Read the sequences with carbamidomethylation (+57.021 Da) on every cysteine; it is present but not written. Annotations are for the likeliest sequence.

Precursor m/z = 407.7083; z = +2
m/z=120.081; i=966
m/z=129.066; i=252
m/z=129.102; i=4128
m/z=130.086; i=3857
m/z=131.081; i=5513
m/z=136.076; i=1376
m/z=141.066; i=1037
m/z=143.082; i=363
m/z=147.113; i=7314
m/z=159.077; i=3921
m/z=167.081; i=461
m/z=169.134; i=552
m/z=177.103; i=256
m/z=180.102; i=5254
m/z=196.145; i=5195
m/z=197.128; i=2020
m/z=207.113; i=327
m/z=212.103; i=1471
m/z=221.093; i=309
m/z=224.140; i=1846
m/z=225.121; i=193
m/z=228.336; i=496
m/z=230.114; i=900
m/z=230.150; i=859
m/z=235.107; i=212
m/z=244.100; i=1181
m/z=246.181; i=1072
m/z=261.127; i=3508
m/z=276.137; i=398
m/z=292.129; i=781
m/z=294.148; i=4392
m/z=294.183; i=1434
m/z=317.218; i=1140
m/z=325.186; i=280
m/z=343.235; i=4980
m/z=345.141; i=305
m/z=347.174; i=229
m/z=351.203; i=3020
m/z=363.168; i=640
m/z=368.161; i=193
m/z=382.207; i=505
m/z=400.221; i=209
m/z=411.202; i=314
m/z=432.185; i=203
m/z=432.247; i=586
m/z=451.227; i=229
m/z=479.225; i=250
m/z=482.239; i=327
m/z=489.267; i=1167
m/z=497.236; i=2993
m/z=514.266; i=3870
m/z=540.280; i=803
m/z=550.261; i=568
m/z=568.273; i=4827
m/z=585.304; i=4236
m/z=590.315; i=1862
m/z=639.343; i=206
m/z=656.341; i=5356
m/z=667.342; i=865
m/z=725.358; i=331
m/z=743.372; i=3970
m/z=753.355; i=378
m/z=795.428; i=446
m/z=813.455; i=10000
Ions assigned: y1 at 147.113, y2 at 294.183, y3 at 351.203, y4 at 514.266, y5 at 585.304, y6 at 656.341, y7 at 743.372, b2 at 159.077, b3 at 230.114, y1-H2O at 129.102, y1-NH3 at 130.086, y4-NH3 at 497.236, y5-NH3 at 568.273, y7-H2O at 725.358, b2-H2O at 141.066, b3-H2O at 212.103, a2 at 131.081, int. AA at 143.082, int. AY-CO at 207.113, int. YG at 221.093, int. AY at 235.107, int. AYG at 292.129, int. AAYG at 363.168, int. YGF at 368.161, immonium F at 120.081, immonium Y at 136.076
Interpretation: ASAAYGFK
Estimated confidence: 99%
Molecular formula: C38H55N9O11; Theoretical neutral mass: 813.4021 Da; Precursor error: -0.1 ppm; Explained intensity: 54%; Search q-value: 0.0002; Observed mass: 813.402 Da; Residues whose order the peaks leave open: none

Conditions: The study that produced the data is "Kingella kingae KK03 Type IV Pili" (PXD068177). Material from Kingella kingae PYKK081 was analysed. Sample conditions: strain: KK03; genotype: wild type; material: purified type IV pili; medium: chocolate agar. Digestion: trypsin. Data were collected on Orbitrap Exploris 480.